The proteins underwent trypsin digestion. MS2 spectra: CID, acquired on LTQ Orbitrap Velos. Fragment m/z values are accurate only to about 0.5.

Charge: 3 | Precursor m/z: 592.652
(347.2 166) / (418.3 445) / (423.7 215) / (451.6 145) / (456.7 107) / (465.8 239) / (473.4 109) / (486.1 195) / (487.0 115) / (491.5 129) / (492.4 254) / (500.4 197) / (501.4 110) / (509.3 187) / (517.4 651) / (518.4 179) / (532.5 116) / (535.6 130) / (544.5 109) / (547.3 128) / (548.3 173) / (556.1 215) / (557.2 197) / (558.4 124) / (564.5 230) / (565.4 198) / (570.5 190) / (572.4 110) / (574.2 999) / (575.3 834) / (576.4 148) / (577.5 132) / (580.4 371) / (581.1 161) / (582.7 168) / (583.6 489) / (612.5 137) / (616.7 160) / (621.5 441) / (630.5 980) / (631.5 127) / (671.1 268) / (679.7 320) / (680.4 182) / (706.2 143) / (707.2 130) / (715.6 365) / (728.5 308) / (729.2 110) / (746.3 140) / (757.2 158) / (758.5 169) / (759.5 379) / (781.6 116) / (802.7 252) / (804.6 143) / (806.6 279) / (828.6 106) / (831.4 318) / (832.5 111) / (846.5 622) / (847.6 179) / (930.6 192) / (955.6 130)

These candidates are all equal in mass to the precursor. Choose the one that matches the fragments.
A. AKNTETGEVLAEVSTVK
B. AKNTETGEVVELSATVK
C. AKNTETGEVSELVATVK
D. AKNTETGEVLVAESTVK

The answer is AKNTETGEVSELVATVK, option C.

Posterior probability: 99%
Annotated peaks: 347.2 y3; 418.3 y4; 423.7 y8^2+; 465.8 b9^2+; 473.4 y9^2+; 509.3 b10^2+; 517.4 y5; 518.4 y5 M+1; 574.2 b11^2+; 621.5 b12-H2O^2+; 630.5 y6; 631.5 y6 M+1; 679.7 b13^2+; 715.6 b14^2+; 759.5 y7; 831.4 b8; 832.5 b8 M+1; 846.5 y8; 847.6 y8 M+1